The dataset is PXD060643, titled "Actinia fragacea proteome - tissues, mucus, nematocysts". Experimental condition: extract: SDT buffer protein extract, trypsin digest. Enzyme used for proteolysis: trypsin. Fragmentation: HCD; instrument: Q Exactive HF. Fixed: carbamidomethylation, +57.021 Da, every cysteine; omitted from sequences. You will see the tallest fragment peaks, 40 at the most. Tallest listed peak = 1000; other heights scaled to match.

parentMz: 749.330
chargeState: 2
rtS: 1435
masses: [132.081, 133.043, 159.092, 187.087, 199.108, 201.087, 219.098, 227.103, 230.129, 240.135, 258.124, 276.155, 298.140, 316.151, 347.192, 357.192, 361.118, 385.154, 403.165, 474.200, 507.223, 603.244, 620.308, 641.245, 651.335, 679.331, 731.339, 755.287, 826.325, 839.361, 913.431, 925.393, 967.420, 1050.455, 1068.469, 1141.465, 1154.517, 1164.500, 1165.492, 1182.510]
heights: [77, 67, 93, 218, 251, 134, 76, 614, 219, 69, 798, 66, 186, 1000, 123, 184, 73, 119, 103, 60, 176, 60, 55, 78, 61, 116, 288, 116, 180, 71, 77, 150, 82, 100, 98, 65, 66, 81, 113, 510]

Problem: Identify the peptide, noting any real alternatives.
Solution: AWVAGGHCQTNPEA
Assignment confidence: 0.99
Could also be: n/a

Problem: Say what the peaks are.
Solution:
133.043 → immonium C(cam)
159.092 → immonium W
199.108 → internal PE-CO
201.087 → y2-H2O+
219.098 → y2+
227.103 → internal PE
230.129 → a2+
258.124 → b2+
298.140 → y3-H2O+
316.151 → y3+
357.192 → b3+
651.335 → a7+
679.331 → b7+
839.361 → b8+
967.420 → b9+
1050.455 → b10-H2O+
1068.469 → b10+
1141.465 → y11+
1154.517 → a11+
1164.500 → b11-H2O+
1165.492 → b11-NH3+
1182.510 → b11+

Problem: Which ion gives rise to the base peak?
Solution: It is y3+ at m/z 316.151: the last 3 residues (PEA), charge 1+.

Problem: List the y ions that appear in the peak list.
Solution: y2, y3 and y11.